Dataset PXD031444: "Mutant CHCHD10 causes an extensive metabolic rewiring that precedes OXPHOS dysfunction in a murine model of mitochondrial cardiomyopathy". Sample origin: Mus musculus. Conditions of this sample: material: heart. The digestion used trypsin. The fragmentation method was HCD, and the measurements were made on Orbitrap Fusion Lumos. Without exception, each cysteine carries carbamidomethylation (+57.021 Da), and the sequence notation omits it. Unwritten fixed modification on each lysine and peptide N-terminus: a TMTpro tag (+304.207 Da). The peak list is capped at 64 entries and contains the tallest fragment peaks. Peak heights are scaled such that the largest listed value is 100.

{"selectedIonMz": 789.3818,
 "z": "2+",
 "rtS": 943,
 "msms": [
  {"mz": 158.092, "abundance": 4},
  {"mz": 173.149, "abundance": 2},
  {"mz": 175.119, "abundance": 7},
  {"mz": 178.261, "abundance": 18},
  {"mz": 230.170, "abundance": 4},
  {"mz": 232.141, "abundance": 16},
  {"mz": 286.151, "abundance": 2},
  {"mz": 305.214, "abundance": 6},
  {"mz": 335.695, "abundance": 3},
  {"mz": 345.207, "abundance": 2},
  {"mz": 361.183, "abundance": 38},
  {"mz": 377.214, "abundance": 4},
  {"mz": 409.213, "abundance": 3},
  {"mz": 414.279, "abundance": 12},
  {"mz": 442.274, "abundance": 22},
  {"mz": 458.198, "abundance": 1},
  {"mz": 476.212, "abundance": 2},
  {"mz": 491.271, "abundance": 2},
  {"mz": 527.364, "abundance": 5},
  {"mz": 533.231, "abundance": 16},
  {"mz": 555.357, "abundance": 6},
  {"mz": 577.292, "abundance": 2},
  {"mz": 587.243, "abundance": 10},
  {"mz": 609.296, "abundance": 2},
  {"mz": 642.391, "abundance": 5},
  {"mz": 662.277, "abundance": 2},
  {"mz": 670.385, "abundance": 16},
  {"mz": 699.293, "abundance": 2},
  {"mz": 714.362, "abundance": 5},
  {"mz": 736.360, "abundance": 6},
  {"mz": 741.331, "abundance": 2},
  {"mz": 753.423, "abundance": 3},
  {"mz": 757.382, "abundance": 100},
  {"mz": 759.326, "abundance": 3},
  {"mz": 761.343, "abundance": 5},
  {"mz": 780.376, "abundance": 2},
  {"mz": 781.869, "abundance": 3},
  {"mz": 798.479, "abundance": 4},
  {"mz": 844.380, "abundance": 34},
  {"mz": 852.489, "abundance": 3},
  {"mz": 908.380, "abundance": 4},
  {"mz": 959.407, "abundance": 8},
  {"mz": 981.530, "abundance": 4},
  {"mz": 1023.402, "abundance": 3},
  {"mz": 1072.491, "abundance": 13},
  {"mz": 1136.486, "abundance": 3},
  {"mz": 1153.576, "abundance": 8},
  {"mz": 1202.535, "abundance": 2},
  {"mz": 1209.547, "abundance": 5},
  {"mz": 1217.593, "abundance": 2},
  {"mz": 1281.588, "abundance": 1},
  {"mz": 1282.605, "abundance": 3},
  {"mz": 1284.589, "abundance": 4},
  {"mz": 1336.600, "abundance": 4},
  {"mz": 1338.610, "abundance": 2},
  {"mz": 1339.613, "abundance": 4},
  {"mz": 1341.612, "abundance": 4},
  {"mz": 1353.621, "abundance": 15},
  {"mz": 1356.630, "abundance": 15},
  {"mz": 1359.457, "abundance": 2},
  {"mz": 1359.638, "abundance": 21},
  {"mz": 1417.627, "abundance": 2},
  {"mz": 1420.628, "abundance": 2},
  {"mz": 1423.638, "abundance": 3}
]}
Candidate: HIDM(ox)VEGDEGR [0.99]
Modifications: oxidation on M4; Theoretical neutral mass: 1576.7476 Da; Precursor error: +0.9 ppm; Explained intensity: 68%; Cleavages seen: 10 of 10; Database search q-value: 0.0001; From protein: Hexokinase-2 (Hk2, O08528); Residues whose order the peaks leave open: none
Explained peaks: [(175.119, "y(1)"), (232.141, "y(2)"), (361.183, "y(3)"), (476.212, "y(4)"), (533.231, "y(5)"), (662.277, "y(6)"), (761.343, "y(7)"), (908.380, "y(8)"), (1023.402, "y(9)"), (1136.486, "y(10)"), (442.274, "b(1)"), (555.357, "b(2)"), (670.385, "b(3)"), (1217.593, "b(8)"), (609.296, "b(8)^2"), (158.092, "y(1)-NH3"), (458.198, "y(4)-H2O"), (844.380, "y(8)-CH4SO"), (959.407, "y(9)-CH4SO"), (1072.491, "y(10)-CH4SO"), (753.423, "b(4)-CH4SO"), (852.489, "b(5)-CH4SO"), (981.530, "b(6)-CH4SO"), (1153.576, "b(8)-CH4SO"), (414.279, "a(1)"), (527.364, "a(2)"), (642.391, "a(3)"), (757.382, "parent-CH4SO^2"), (780.376, "parent-H2O^2"), (305.214, "tag ion")]